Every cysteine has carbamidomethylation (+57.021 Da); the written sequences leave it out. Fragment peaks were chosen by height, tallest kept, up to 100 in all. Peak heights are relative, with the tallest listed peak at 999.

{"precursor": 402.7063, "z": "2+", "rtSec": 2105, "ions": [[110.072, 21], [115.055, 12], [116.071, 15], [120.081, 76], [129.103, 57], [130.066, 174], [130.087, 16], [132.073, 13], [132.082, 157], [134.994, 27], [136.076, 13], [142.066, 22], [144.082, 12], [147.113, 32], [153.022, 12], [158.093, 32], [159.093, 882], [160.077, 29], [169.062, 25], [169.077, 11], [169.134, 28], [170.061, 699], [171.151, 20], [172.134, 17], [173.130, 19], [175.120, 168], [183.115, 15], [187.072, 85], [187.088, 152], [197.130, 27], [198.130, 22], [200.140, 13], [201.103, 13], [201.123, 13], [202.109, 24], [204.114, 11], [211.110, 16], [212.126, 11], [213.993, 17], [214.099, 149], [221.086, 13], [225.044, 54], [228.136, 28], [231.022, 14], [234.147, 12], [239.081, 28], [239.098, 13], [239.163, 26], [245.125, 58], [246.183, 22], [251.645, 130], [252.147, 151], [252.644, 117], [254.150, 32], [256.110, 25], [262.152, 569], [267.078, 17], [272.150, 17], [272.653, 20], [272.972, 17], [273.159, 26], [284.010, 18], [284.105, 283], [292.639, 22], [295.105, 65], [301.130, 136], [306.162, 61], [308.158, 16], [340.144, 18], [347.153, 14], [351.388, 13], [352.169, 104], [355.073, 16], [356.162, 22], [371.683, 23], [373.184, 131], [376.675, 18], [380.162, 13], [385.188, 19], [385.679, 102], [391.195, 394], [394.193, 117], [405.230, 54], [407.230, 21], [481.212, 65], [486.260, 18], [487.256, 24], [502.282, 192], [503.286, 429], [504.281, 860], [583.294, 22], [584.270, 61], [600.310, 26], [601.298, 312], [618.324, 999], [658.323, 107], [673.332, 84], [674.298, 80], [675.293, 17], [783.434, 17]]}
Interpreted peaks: y1 +R = 175.120 | y2 +S = 262.152 | y3 +Q(+0.98) = 391.195 | y4 +L = 504.281 | y4^2+ = 252.644 | y5 +N = 618.324 | b2 +WN = 301.130 | y1-NH3 = 158.093 | y2-NH3 = 245.125 | y3-H2O = 373.184 | y4-NH3 = 487.256 | y5-H2O = 600.310 | y5-NH3 = 601.298 | b2-NH3 = 284.105 | parent-NH3^2+ = 394.193 | NL-CO internal = 200.140 | NL internal = 228.136 | imm. W = 159.093
Suggested sequence: WNLQ(+0.98)SR
Probability correct: 99%
Lower-ranked matches: nothing close
Modified residues: deamidation on Q4
Formula: C35H53N11O11
Calculated monoisotopic mass: 803.3926 Da
Mass error: +6.8 ppm
Explained intensity: 54%
Cleavages seen: 5 of 5
Protein: Protein BCAP (ODF2L, Q9ULJ1)
Location: 217-222
Taxon: Homo sapiens
Measured neutral mass: 803.398 Da
Order taken from the database: none

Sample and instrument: The specimen is from Homo sapiens. The proteins had been digested by trypsin. Tandem mass spectra were obtained by HCD.